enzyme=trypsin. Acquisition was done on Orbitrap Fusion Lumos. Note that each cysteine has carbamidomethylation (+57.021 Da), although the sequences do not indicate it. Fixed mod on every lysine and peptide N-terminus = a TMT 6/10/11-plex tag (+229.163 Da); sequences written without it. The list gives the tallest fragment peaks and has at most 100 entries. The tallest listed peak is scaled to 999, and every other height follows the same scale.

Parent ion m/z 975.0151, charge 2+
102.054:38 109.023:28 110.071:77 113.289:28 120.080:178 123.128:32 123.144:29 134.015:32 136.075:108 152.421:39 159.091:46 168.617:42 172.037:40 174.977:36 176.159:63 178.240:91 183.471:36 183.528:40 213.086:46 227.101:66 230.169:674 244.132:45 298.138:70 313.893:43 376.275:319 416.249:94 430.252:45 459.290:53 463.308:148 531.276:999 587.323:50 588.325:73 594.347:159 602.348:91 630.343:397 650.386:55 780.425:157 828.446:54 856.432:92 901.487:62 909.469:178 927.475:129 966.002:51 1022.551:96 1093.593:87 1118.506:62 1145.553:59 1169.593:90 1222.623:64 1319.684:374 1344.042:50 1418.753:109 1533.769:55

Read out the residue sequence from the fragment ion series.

The precursor ion (m/z 975.0151, charge 2+) has a neutral mass of 1948.016 Da.

y ladder, starting at 19.018 for water plus a proton, read from the C-terminus:
y1 376.275: +357.257 = K(+229.16)
y2 463.308: +87.033 = S
y3 594.347: +131.039 = M
y4 780.425: +186.078 = W
y5 909.469: +129.044 = E
y6 1022.551: +113.082 = L/I
y7 1093.593: +71.042 = A
y8 1222.623: +129.030 = E
y9 1319.684: +97.061 = P
y10 1418.753: +99.069 = V
y11 1533.769: +115.016 = D
Spacing between the final y ion and MH+: 415.25 = W with the terminal +229.16

b ladder (N-terminus first), start = proton (1.007):
b1 416.249: +415.242 = W with the terminal +229.16
b2 531.276: +115.027 = D
b3 630.343: +99.067 = V
b5 856.432: +226.089 = a mass that would fit E + P
b6 927.475: +71.043 = A
b8 1169.593: +242.118 = a mass that would fit E + L/I, or N + Q

The sequence assigned to this spectrum is WDVPEAIEWMSK, and its computed mass is 1948.017 Da. The masses do not tell L from I, so that choice is not read from the ladders.

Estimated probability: 99%
Interpreted peaks: 376.275 y1, 463.308 y2, 594.347 y3, 780.425 y4, 909.469 y5, 1022.551 y6, 1093.593 y7, 1222.623 y8, 1319.684 y9, 1418.753 y10, 1533.769 y11, 416.249 b1, 531.276 b2, 630.343 b3, 856.432 b5, 927.475 b6, 1169.593 b8, 602.348 a3, 828.446 a5, 966.002 prec-H2O 2+, 227.101 internal-PE, 298.138 internal-PEA, 102.054 Imm-E, 159.091 Imm-W, 230.169 intact tag